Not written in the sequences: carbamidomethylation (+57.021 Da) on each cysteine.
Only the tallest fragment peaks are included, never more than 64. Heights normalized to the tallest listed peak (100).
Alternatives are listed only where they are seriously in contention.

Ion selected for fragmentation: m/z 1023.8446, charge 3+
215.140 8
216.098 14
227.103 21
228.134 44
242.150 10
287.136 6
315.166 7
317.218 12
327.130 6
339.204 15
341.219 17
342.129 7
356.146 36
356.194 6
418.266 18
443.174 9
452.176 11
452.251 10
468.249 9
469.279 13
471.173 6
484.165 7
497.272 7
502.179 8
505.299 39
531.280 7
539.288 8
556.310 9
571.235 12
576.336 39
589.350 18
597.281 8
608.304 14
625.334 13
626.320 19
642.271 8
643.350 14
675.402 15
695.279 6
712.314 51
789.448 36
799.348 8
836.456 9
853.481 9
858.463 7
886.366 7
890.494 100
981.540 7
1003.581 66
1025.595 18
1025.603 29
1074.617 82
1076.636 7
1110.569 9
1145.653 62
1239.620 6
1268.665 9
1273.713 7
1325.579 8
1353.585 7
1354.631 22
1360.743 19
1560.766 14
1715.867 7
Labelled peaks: 317.218 -> y3+ +LGK | 418.266 -> y4+ +T | 505.299 -> y5+ +S | 576.336 -> y6+ +A | 675.402 -> y7+ +V | 789.448 -> y8+ +N | 890.494 -> y9+ +T | 1003.581 -> y10+ +I | 1074.617 -> y11+ +A | 1145.653 -> y12+ +A | 1273.713 -> y13+ +Q | 1360.743 -> y14+ +S | 228.134 -> b2+ +LN | 341.219 -> b3+ +I | 469.279 -> b4+ +Q | 556.310 -> b5+ +S | 853.481 -> b8+ +SPI | 981.540 -> b9+ +Q | 1239.620 -> b11+ +EE | 452.251 -> b4-NH3+ | 539.288 -> b5-NH3+ | 625.334 -> b6-H2O+ | 626.320 -> b6-NH3+ | 836.456 -> b8-NH3+ | 215.140 -> int(IT) | 216.098 -> int(QS) | 227.103 -> int(PE) | 242.150 -> int(IQ) | 287.136 -> int(SQA) | 315.166 -> int(TNV) | 339.204 -> int(PIQ) | 342.129 -> int(EDP) | 356.146 -> int(PEE) | 356.194 -> int(NIQ) | 468.249 -> int(PIQE) | 471.173 -> int(EEDP) | 502.179 -> int(QEED) | 571.235 -> int(PEESQ) | 642.271 -> int(PEESQA) | 712.314 -> int(PIQEED)
Peptide call: LNIQSSPIQEEDPEESQAAITNVASTLGK
How sure: 0.99
Next best: -
Formula: C129H213N35O51; Monoisotopic mass: 3068.5150 Da; Precursor error: -1.0 ppm; Backbone bonds with an ion: 19 of 28; Measured neutral mass: 3068.512 Da

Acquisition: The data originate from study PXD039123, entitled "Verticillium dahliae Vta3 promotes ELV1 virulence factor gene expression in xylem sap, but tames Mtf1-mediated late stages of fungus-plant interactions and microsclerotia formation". Species of origin: Verticillium dahliae JR2. Sample details: strain: JR2; material: mycelium; medium: potato dextrose medium; time: 5 days growth; extract: GFP-Trap pull-down eluate. Cleaved with trypsin. Instrument: Q Exactive HF. Charge deconvolution was applied to those fragments whose charge was readable.